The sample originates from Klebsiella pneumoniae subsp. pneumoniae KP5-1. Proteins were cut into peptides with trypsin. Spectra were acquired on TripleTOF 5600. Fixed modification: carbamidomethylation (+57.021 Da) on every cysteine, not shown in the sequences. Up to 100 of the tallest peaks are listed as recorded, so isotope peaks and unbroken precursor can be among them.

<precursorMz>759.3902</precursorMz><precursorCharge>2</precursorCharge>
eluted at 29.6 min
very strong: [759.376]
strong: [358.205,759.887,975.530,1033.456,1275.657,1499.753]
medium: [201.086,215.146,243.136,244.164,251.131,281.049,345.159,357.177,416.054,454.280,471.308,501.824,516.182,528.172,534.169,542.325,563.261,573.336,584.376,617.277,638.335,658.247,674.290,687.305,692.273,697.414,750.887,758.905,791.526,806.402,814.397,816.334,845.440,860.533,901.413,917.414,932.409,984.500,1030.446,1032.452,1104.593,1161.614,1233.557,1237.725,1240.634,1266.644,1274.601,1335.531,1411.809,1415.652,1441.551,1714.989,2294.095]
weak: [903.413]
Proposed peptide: LENGEDYLLINPK
Probability correct: 0.99
PTMs: none
Formula: C68H108N16O23
Calculated monoisotopic mass: 1516.7773 Da
Matched intensity: 32%
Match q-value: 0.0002
Peak annotations:
| m/z | ion |
|---|---|
| 244.164 | y2 |
| 358.205 | y3 |
| 471.308 | y4 |
| 584.376 | y5 |
| 860.533 | y7 |
| 975.530 | y8 |
| 1104.593 | y9 |
| 1161.614 | y10 |
| 1275.657 | y11 |
| 638.335 | y11^2+ |
| 243.136 | b2 |
| 357.177 | b3 |
| 658.247 | b6 |
| 1274.601 | b11 |
| 454.280 | y4-NH3 |
| 917.414 | b8-NH3 |
| 1030.446 | b9-NH3 |
| 215.146 | a2 |
| 750.887 | parent-NH3^2+ |